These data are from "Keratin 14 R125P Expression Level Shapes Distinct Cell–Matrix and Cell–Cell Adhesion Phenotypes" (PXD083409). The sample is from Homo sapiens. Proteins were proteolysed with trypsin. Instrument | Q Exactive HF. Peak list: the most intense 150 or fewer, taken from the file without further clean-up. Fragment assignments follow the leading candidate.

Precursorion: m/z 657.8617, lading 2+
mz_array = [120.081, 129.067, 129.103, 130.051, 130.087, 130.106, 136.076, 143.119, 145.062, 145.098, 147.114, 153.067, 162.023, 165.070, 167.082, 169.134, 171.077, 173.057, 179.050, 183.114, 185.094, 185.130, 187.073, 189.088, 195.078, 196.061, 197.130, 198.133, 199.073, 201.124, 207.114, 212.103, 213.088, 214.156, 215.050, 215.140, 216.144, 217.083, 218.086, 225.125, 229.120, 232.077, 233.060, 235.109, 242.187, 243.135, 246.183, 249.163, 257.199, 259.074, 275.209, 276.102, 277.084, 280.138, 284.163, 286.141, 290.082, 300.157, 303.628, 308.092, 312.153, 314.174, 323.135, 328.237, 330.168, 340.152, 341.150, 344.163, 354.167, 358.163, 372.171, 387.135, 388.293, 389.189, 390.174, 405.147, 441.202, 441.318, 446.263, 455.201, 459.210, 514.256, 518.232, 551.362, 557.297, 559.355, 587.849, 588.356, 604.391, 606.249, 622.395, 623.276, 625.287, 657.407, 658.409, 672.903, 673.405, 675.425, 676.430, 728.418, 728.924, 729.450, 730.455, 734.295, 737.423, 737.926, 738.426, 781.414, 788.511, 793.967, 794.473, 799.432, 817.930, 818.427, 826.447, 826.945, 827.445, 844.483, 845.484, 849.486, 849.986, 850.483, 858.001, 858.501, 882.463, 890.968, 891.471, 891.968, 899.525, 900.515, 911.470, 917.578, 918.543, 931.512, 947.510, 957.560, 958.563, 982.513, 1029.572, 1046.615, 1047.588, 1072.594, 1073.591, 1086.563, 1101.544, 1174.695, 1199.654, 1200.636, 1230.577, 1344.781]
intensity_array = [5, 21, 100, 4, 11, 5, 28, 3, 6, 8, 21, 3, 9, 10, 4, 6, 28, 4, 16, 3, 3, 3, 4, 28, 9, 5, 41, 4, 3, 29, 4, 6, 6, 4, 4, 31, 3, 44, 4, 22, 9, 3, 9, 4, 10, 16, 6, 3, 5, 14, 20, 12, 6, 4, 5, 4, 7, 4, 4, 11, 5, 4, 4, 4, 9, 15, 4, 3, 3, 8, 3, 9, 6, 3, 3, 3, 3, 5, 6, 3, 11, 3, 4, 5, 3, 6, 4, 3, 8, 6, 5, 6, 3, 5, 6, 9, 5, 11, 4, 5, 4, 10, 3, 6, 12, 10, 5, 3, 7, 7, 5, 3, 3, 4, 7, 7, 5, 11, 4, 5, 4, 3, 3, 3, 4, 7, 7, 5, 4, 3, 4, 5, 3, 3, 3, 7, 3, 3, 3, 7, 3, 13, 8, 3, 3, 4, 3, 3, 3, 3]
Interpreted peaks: 147.114 -> y1 +K, 246.183 -> y2 +V, 446.263 -> y4 +AE, 729.450 -> y7 +GII, 844.483 -> y8 +D, 957.560 -> y9 +L, 1072.594 -> y10 +D, 130.051 -> b1 +[Acetyl]-S, 243.135 -> b2 +L, 358.163 -> b3 +D, 129.103 -> y1-H2O, 130.087 -> y1-NH3, 225.125 -> b2-H2O, 340.152 -> b3-H2O, 625.287 -> b6-H2O, 215.140 -> a2, 330.168 -> a3, 130.106 -> y1-H2O+i, 216.144 -> a2+i, 730.455 -> y7+i, 845.484 -> y8+i, 958.563 -> y9+i, 1073.591 -> y10+i
Peptide: [Acetyl]-SLDLDGIIAEVK
Estimated confidence: 75%
Not ruled out: none
Precursor neutral mass: 1313.709 Da